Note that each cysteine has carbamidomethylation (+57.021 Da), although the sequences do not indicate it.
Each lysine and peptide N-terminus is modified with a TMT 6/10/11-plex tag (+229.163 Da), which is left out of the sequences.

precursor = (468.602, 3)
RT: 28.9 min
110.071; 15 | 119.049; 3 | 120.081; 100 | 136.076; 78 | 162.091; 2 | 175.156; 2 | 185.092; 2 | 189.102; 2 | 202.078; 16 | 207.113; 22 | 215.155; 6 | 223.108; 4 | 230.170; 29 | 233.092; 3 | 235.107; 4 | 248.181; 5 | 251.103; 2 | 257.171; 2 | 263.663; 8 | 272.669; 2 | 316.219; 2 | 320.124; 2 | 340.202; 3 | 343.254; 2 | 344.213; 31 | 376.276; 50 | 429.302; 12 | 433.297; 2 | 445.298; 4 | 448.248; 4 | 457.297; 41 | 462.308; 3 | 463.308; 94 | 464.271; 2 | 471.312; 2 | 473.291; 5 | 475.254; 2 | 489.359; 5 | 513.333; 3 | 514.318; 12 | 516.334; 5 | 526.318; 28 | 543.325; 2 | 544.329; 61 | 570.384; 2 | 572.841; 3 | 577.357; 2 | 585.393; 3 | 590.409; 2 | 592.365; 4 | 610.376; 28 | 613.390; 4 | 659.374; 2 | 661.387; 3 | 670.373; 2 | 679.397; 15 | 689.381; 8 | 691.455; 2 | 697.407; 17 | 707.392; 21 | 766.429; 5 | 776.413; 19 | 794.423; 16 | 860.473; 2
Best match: NISYSFSK, probability 0.99
Modifications: only the fixed ones; Calculated monoisotopic mass: 1402.7862 Da; Intensity explained: 84%; Bond coverage: 7 of 7; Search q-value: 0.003; Order taken from the database: none
Peak identities: 120.081 [imm. F]; 136.076 [imm. Y]; 207.113 [int(SF-CO)]; 223.108 [int(SY-CO)]; 230.170 [tag ion]; 233.092 [int(SY-H2O)]; 235.107 [int(SF)]; 251.103 [int(SY)]; 316.219 [a1]; 340.202 [y4-H2O 2+]; 344.213 [b1]; 376.276 [y1]; 429.302 [a2]; 445.298 [y2-H2O]; 457.297 [b2]; 463.308 [y2]; 516.334 [a3]; 526.318 [b3-H2O]; 544.329 [b3]; 592.365 [y3-H2O]; 610.376 [y3]; 679.397 [y4-H2O]; 689.381 [b4-H2O]; 697.407 [y4]; 707.392 [b4]; 766.429 [a5]; 776.413 [b5-H2O]; 794.423 [b5]; 860.473 [y5]

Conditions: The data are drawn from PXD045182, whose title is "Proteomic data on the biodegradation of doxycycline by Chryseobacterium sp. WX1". Species: Chryseobacterium sp. P567. Conditions of this sample: strain: WX1; material: cells; time: 24 h; medium: doxycycline degradation medium. Cleavage enzyme: trypsin. Instrument: Orbitrap Exploris 480, HCD.